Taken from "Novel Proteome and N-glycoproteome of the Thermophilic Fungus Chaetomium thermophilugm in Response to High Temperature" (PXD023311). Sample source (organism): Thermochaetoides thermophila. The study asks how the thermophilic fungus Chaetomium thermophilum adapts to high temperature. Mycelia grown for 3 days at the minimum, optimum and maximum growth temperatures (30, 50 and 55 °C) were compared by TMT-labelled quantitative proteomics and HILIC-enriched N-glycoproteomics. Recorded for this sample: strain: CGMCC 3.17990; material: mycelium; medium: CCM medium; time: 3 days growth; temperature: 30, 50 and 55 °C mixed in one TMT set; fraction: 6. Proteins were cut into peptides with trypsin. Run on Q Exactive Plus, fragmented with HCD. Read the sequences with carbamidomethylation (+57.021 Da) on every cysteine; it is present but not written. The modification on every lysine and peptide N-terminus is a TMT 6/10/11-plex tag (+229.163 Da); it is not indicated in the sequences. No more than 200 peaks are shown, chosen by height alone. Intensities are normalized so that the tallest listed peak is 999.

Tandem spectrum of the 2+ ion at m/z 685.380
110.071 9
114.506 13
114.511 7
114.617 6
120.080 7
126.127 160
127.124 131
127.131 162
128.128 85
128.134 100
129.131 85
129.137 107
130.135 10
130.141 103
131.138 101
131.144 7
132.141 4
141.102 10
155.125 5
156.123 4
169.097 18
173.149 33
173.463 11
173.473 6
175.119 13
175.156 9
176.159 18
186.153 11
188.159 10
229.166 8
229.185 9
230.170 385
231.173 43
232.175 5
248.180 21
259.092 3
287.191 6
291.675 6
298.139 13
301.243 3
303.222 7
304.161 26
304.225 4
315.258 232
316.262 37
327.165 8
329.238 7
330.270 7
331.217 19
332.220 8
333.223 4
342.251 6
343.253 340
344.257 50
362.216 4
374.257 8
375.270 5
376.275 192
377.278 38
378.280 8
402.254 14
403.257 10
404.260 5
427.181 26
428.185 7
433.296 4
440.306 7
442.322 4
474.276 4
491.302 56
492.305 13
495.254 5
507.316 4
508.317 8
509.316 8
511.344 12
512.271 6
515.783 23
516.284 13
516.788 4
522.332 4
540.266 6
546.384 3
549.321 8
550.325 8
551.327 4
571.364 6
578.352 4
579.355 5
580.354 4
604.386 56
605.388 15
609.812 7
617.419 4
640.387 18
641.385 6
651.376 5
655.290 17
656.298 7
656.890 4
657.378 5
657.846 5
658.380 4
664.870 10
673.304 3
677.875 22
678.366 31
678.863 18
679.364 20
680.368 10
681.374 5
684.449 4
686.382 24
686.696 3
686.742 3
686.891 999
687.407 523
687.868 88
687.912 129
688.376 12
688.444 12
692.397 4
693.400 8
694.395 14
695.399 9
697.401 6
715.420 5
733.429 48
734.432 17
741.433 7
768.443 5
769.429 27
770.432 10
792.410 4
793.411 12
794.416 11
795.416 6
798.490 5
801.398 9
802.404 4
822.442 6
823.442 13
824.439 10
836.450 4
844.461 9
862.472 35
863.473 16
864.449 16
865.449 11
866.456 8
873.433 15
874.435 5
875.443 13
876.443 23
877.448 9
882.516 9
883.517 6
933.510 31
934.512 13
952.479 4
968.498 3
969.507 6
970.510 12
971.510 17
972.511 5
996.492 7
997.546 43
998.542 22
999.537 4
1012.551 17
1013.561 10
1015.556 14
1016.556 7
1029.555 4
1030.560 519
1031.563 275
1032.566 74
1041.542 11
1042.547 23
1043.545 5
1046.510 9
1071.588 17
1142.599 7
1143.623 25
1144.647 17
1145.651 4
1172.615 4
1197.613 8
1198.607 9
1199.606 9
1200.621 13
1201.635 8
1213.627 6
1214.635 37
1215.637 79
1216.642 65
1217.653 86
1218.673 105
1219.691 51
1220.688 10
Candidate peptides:
1) TAFENAMK, probability 90%
Molecular formula: C55[13C]8H102N12[15N]2O17S | Backbone bonds with an ion: 7 of 7 | From protein: dihydroxy-acid dehydratase (CTHT_0068400, G0SH22) | Position in protein: 296-303 | Order taken from the database: none
Annotation:
120.080,imm F
126.127,reporter ion
127.124,reporter ion
127.131,reporter ion
128.128,reporter ion
128.134,reporter ion
129.131,reporter ion
129.137,reporter ion
130.135,reporter ion
130.141,reporter ion
131.138,reporter ion
131.144,reporter ion
132.141,reporter ion isotope
230.170,tag ion
231.173,tag ion isotope
232.175,tag ion 2nd isotope
303.222,a1
331.217,b1
332.220,b1 isotope
333.223,b1 2nd isotope
374.257,a2
376.275,y1
377.278,y1 isotope
378.280,y1 2nd isotope
402.254,b2
507.316,y2
549.321,b3
578.352,y3
678.366,b4
679.364,b4 isotope
680.368,b4 2nd isotope
681.374,b4 3rd isotope
692.397,y4
792.410,b5
968.498,y6